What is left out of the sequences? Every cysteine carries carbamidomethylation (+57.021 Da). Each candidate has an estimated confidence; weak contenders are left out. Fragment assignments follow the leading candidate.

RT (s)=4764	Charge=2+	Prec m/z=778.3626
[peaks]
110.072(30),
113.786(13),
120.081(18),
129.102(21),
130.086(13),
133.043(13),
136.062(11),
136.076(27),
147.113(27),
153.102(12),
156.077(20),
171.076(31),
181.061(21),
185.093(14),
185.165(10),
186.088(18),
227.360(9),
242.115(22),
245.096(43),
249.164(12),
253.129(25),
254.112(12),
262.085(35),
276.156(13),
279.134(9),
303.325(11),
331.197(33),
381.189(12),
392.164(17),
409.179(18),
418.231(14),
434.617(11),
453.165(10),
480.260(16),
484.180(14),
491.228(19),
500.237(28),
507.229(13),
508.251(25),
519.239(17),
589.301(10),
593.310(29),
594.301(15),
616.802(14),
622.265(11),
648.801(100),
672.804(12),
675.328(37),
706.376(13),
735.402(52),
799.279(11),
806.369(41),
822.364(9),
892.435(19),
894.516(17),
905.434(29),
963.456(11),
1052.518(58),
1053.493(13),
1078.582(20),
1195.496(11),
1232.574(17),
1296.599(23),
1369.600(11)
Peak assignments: 147.113 y1; 276.156 y2; 519.239 y4; 675.328 y6; 806.369 y7; 905.434 y8; 1052.518 y9; 1296.599 y11; 648.801 y11^2+; 129.102 y1-H2O; 130.086 y1-NH3; 616.802 y11-CH4SO^2+; 171.076 b2-H2O; 242.115 b3-H2O; 392.164 internal PM(ox)F; 491.228 internal PM(ox)FV; 120.081 imm(F)
Shortlist:
  STAPM(ox)FVMGVNEEK: 99%
Mods: oxidation on M5 | Precursor error: +3.1 ppm | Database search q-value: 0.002 | Observed mass: 1554.711 Da | Termini: one end was not made by the enzyme | Stretches of unproven order: S1-A3, P4-M5, G9-V10, N11-E12

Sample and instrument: The peptides come from proteins digested with trypsin. Fragmentation | HCD.